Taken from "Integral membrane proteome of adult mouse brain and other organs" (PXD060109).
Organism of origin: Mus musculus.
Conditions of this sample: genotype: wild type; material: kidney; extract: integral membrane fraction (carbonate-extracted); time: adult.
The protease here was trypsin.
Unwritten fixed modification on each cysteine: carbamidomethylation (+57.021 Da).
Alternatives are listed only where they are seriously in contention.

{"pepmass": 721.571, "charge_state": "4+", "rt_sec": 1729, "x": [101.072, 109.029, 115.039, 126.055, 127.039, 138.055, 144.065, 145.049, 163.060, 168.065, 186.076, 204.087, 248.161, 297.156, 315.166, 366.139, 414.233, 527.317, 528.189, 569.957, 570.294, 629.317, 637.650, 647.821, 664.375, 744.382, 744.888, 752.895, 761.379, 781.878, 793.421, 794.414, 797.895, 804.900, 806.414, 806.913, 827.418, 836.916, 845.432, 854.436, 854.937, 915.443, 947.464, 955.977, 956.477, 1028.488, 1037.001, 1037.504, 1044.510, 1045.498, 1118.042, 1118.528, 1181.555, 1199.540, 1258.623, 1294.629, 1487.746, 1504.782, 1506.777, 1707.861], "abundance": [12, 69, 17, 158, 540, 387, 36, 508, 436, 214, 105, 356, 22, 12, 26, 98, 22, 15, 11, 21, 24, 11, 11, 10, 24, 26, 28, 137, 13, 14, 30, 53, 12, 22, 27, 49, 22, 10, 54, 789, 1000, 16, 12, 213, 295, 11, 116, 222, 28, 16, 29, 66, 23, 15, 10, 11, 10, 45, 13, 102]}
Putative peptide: VSQVLHEGGHN(+1378.48)VTK (90%)
Modified residues: an N-glycan of composition HexNAc2Hex6 on N11 | Formula: C116H191N23O61 | Calculated monoisotopic mass: 2882.2551 Da | Matched intensity: 66% | Bond coverage: 7 of 13
Interpreted peaks:
* 101.07 = Imm-Q
* 138.06 = HexNAc fragment
* 144.07 = HexNAc fragment
* 168.07 = HexNAc-2H2O
* 186.08 = HexNAc-H2O
* 204.09 = HexNAc
* 248.16 = y2
* 297.16 = b3-18
* 315.17 = b3
* 366.14 = HexHexNAc
* 414.23 = b4
* 527.32 = b5
* 528.19 = Hex2HexNAc
* 569.96 = Y1^3
* 570.29 = Y1^3 13C
* 629.32 = b12^2
* 637.65 = Y2^3
* 664.38 = b6
* 752.90 = Y0^2
* 793.42 = b7
* 854.44 = Y1^2
* 854.94 = Y1^2 13C
* 955.98 = Y2^2
* 956.48 = Y2^2 13C
* 1037.00 = Y3^2
* 1037.50 = Y3^2 13C
* 1044.51 = b10
* 1118.04 = Y4^2
* 1504.78 = Y0
* 1707.86 = Y1